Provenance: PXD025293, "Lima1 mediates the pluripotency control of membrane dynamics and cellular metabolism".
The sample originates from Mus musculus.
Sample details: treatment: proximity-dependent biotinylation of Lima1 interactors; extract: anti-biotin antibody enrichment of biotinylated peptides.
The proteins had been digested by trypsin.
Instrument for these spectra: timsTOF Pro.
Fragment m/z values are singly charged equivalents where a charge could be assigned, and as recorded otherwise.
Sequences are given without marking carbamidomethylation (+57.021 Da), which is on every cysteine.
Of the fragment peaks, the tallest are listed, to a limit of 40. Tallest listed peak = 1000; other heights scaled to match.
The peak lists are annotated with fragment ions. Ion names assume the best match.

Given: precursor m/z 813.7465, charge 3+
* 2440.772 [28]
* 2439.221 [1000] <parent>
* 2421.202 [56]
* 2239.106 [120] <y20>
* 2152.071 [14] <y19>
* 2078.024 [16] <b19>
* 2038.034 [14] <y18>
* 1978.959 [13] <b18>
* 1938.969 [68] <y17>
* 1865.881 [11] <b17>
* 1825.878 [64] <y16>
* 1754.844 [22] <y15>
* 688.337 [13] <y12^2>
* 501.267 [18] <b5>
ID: SLSNVIAHEISHSW(diox)TGNLVTNK (prob. 0.35)